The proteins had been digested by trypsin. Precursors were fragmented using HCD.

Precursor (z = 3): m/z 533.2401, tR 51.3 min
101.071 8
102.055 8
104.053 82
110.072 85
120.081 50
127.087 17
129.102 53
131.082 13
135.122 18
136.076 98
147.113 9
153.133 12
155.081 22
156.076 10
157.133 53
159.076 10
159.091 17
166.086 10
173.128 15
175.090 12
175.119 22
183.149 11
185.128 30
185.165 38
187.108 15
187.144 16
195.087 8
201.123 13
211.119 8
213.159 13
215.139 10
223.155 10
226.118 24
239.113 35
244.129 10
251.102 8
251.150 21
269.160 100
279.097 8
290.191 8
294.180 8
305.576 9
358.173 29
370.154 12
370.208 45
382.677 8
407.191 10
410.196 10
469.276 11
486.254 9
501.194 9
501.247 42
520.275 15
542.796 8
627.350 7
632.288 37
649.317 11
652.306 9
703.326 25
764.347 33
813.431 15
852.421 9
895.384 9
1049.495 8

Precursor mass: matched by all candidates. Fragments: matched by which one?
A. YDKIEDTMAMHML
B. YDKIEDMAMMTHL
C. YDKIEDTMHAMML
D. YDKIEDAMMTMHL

Result: B, YDKIEDMAMMTHL. For the b and y ions, the match counts are 6 for A, 12 for B, 6 for C and 9 for D.

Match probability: 0.99
What each peak is:
* 269.160 = y(2)+
* 370.208 = y(3)+
* 501.247 = y(4)+
* 632.288 = y(5)+
* 703.326 = y(6)+
* 279.097 = b(2)+
* 407.191 = b(3)+
* 520.275 = b(4)+
* 649.317 = b(5)+
* 764.347 = b(6)+
* 382.677 = b(6)++
* 895.384 = b(7)+
* 251.150 = y(2)-H2O+
* 251.102 = a(2)+
* 211.119 = internal-TH-CO
* 239.113 = internal-TH
* 244.129 = internal-DK
* 370.154 = internal-MTH
* 486.254 = internal-DKIE
* 501.194 = internal-MMTH
* 102.055 = imm. E
* 104.053 = imm. M
* 110.072 = imm. H
* 136.076 = imm. Y